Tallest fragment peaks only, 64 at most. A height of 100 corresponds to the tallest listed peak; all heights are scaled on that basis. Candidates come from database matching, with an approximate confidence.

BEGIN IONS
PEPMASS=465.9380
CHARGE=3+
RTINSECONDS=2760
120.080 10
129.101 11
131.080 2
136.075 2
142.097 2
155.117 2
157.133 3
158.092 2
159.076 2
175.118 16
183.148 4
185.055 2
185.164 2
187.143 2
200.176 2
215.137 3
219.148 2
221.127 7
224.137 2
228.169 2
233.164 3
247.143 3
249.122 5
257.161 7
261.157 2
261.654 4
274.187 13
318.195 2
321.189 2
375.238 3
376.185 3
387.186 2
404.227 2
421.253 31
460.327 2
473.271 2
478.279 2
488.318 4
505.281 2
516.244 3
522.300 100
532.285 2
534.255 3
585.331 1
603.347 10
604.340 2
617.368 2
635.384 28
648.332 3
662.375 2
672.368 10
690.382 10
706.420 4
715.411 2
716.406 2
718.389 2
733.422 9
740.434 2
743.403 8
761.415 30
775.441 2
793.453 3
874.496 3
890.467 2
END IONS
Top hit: KVFIDSAITFVR
How sure: high
PTMs: none; Elemental formula: C66H106N16O17; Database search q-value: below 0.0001; Taxon: Caenorhabditis elegans; Measured neutral mass: 1394.792 Da; Stretches of unproven order: K1-V2
Peak labels: 120.080 = imm F; 131.080 = internal SA-CO; 158.092 = y1-NH3; 159.076 = internal SA; 175.118 = y1; 187.143 = internal IT-CO; 200.176 = a2; 215.137 = internal IT; 219.148 = internal VF-CO; 221.127 = internal TF-CO; 228.169 = b2; 233.164 = internal FI-CO; 247.143 = internal VF; 249.122 = internal TF; 257.161 = y2-NH3; 261.157 = internal FI; 261.654 = y4++; 274.187 = y2; 318.195 = y5++; 375.238 = b3; 376.185 = internal FID; 387.186 = internal IDSA; 404.227 = y3-NH3; 421.253 = y3; 460.327 = a4; 488.318 = b4; 522.300 = y4; 585.331 = b5-H2O; 603.347 = b5; 617.368 = y5-H2O; 635.384 = y5; 672.368 = b6-H2O; 690.382 = b6; 706.420 = y6; 733.422 = a7; 743.403 = b7-H2O; 761.415 = b7; 775.441 = y7-H2O; 793.453 = y7; 874.496 = b8; 890.467 = y8-H2O

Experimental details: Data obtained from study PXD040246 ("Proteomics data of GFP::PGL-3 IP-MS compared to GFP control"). Species: Caenorhabditis elegans. Sample details: material: embryos; treatment: heat stress (26 °C); extract: GFP-Trap immunoprecipitation. Protein cleavage by trypsin. Spectra were acquired by HCD fragmentation; the instrument was Orbitrap Exploris 480.